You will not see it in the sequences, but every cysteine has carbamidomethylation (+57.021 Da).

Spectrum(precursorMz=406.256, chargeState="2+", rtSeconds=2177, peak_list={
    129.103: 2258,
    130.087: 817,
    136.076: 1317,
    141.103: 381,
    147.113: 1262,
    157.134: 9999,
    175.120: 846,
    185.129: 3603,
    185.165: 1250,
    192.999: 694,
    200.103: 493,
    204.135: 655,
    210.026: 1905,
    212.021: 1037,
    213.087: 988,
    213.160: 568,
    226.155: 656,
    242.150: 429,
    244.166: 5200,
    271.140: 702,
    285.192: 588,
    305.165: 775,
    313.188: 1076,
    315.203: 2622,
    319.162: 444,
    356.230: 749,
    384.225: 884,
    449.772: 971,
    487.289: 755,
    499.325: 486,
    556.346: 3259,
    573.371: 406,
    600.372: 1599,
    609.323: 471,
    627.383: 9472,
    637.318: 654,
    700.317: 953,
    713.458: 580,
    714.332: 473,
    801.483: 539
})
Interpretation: ALAGALAPK - confident, 99%
Elemental formula: C37H66N10O10 | Calculated mass: 810.4963 Da | Bond coverage: 7 of 8 | Source protein: Plasma membrane ATPase (PMA2, Q93Z22)
Identified fragments: y1-H2O = 129.10 | y1-NH3 = 130.09 | y1 = 147.11 | a2 = 157.13 | b2 = 185.13 | AGA internal = 200.10 | y2-H2O = 226.16 | LAG internal = 242.15 | y2 = 244.17 | a4 = 285.19 | b4 = 313.19 | y3 = 315.20 | a5 = 356.23 | b5 = 384.23 | y5 = 499.33 | y6 = 556.35 | y7 = 627.38

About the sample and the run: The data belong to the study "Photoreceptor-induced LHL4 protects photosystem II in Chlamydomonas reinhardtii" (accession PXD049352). The sample was obtained from Chlamydomonas reinhardtii. The peptides result from digestion with trypsin. Acquisition instrument: Orbitrap Exploris 480.